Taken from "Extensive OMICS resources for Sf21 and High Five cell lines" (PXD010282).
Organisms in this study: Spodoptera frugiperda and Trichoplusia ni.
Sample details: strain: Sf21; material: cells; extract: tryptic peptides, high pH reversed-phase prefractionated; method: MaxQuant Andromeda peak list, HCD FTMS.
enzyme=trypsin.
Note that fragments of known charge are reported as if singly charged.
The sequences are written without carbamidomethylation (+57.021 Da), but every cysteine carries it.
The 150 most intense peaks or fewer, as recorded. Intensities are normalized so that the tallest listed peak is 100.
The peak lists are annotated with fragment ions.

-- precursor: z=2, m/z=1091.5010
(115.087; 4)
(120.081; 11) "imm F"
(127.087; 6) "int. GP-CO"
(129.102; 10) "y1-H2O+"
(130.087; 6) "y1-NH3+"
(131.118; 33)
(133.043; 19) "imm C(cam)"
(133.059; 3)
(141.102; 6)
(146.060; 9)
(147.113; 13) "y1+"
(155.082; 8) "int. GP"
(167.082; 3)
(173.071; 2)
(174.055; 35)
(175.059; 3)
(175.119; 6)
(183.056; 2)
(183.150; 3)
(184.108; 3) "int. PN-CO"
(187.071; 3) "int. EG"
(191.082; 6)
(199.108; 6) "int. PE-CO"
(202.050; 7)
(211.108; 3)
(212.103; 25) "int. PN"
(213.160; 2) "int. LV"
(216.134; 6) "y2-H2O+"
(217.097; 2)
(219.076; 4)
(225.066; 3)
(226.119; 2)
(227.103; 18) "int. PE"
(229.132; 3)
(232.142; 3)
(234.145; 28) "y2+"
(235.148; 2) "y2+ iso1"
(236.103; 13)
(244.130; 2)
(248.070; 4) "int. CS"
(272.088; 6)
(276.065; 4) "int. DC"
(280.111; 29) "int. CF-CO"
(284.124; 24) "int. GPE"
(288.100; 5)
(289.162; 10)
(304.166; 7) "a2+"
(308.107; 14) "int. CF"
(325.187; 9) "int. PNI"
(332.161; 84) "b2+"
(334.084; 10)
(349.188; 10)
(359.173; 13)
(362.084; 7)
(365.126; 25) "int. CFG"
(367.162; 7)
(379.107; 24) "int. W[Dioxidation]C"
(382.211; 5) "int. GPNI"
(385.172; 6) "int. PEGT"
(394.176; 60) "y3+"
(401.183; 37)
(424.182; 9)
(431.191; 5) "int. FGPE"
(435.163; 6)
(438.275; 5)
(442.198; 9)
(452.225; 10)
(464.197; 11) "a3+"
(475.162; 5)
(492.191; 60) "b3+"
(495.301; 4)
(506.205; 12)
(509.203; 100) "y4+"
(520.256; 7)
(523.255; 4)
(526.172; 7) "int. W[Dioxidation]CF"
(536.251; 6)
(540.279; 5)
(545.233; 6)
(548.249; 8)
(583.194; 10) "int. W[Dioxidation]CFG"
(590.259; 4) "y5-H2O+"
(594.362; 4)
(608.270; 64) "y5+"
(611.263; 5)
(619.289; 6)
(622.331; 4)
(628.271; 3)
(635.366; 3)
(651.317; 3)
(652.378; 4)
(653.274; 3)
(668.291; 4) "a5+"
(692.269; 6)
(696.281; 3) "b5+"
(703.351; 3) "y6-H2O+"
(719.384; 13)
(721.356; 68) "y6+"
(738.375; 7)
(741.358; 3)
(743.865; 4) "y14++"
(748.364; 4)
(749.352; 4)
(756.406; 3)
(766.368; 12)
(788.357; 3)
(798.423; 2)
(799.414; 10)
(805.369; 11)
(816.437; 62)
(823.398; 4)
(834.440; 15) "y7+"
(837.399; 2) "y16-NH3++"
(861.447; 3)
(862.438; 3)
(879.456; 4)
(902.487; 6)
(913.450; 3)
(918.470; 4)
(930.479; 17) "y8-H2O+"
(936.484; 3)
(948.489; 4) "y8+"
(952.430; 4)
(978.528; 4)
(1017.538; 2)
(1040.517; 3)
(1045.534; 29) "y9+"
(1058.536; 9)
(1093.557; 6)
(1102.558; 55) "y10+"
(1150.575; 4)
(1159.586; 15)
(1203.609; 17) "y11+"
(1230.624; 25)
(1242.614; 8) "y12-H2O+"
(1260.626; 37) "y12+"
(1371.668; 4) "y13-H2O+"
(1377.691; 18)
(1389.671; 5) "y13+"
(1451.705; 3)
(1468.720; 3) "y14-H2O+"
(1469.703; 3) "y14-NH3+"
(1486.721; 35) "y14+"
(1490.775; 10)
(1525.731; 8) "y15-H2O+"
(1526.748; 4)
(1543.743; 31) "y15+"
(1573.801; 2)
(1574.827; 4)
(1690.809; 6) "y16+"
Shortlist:
  IW[Dioxidation]CFGPEGTGPNILVDCSK | very likely
Modified residues: dioxidation on W2
Chemical formula: C95H144N24O31S2
Calculated monoisotopic mass: 2180.9871 Da
Explained intensity: 62%
Measured neutral mass: 2180.987 Da